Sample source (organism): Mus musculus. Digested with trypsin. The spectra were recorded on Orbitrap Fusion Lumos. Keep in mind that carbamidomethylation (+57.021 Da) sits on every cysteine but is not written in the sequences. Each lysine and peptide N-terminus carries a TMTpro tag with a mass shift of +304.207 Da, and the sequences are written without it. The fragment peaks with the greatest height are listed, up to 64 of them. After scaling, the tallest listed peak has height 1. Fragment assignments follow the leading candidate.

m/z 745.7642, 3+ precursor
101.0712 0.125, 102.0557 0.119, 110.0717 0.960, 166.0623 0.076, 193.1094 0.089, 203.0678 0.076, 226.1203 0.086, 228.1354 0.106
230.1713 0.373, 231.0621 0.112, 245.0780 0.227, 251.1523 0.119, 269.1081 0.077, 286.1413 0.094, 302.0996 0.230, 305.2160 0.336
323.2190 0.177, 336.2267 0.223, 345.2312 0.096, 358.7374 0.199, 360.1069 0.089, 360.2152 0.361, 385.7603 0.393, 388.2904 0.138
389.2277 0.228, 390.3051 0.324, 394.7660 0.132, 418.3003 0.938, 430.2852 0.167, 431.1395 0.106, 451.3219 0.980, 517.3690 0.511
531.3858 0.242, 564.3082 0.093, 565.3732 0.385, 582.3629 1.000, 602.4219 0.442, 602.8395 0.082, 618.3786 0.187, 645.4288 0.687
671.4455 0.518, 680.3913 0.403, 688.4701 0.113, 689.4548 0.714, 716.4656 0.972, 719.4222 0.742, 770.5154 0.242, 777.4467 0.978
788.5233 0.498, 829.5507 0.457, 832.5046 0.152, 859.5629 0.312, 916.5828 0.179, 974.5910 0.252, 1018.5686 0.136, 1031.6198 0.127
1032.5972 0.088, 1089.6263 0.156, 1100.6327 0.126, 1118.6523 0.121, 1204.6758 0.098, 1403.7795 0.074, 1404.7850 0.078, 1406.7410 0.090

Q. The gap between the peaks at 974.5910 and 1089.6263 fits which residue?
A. Difference 115.0353, in line with aspartate (D) (residue mass 115.0269).

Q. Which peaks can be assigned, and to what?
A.
451.3219	y1
418.3003	b1
531.3858	b2
602.4219	b3
689.4548	b4
788.5233	b5
859.5629	b6
974.5910	b7
1089.6263	b8
671.4455	b4-H2O
770.5154	b5-H2O
390.3051	a1
286.1413	internal VAD
302.0996	internal ADD
360.1069	internal DDE
102.0557	immonium E
305.2160	intact tag

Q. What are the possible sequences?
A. LIASVADDEAAVPNNK
Chance of being right: 90%
Apparently also in the isolation window: IVQALSNSVGEIHMK, charge 3, m/z 745.43; its peaks: b2 517.3690, y2 582.3629, b3 645.4288, b4 716.4656, y3 719.4222, b5 829.5507, y4 832.5046, b6 916.5828, y6 1018.5686, y8 1204.6758